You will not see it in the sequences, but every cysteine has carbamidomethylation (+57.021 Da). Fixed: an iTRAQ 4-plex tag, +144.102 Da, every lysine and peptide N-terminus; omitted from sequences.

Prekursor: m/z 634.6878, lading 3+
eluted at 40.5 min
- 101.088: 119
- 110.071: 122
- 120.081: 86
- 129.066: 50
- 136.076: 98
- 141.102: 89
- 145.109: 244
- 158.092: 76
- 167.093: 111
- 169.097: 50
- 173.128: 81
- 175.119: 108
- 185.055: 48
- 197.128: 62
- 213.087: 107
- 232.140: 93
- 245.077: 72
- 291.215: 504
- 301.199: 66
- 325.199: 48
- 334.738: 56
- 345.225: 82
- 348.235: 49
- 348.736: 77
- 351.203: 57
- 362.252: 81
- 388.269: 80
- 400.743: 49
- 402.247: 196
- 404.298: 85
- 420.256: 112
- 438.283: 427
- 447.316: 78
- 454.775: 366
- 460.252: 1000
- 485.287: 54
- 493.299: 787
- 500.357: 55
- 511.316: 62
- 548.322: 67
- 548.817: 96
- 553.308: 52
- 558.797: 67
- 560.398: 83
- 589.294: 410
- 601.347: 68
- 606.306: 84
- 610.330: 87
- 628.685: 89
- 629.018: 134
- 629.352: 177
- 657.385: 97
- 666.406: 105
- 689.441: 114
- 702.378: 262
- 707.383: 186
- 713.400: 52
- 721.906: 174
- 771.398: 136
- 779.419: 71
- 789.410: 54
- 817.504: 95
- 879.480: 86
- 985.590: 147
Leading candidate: SLDEISQPAQELKR - confident, 99%
PTMs: only the fixed ones | Monoisotopic mass: 1901.0462 Da | Intensity explained: 56% | Cleavages seen: 12 of 13 | Protein: Collagen alpha-3(VI) chain (COL6A3, P12111) | Location: 561-574 | Taxon: Homo sapiens | Precursor neutral mass: 1901.042 Da
Annotated peaks: {"internal PA-CO": 141.102, "tag ion": 145.109, "y1-NH3": 158.092, "internal PA": 169.097, "y1": 175.119, "b1": 232.140, "internal DE": 245.077, "b2": 345.225, "y5-NH3++": 400.743, "y2": 447.316, "b3": 460.252, "y7++": 493.299, "y8-H2O++": 548.322, "y8-NH3++": 548.817, "y3": 560.398, "b4": 589.294, "precursor-H2O+++": 628.685, "precursor-NH3+++": 629.018, "precursor-NH3+++ isotope": 629.352, "y10++": 657.385, "y4": 689.441, "b5": 702.378, "y11-NH3++": 713.400, "y11++": 721.906, "b6-H2O": 771.398, "y12++": 779.419, "b6": 789.410, "y5": 817.504, "y7": 985.590}

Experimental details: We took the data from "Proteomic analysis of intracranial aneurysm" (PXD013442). Species of origin: Homo sapiens. Conditions of this sample: material: brain vessel tissue; groups in itraq mix: control and three intracranial aneurysm subgroups (pooled). The peptides come from proteins digested with trypsin. These are HCD spectra acquired on LTQ Orbitrap.